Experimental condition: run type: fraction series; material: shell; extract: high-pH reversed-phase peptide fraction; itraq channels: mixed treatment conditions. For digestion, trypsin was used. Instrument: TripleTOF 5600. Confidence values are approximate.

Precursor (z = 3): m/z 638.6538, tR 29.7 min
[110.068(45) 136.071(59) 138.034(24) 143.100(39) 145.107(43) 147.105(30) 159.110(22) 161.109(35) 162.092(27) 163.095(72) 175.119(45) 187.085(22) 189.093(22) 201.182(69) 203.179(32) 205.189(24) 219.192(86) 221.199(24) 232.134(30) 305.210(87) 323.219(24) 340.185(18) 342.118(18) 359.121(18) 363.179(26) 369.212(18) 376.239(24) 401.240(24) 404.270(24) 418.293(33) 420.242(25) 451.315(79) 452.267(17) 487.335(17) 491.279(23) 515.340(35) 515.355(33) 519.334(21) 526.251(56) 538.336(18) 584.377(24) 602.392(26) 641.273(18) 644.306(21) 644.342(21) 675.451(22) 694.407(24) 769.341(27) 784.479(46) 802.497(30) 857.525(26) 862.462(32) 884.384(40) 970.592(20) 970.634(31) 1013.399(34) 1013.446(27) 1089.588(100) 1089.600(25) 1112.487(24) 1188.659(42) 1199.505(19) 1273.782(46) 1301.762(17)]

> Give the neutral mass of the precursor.
1912.940 Da. Working: subtract the proton mass 1.00728 from the m/z, then multiply by 3.

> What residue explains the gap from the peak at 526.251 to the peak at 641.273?
Here the gap is 115.022, a match for aspartate (D) with its residue mass of 115.027.

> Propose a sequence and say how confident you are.
(+304.21)-PISLSVEDQDYMGR (prob. 99%)

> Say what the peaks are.
y1 (175.119), y3 (363.179), y4 (526.251), y5 (641.273), y6 (769.341), y8 (1013.399), y9 (1112.487), y10 (1199.505), b2 (515.355), b3 (602.392), b5 (802.497), b3-18 (584.377), b5-18 (784.479)

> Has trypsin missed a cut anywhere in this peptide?
No missed cleavages.

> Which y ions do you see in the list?
y1, y3, y4, y5, y6, y8, y9 and y10.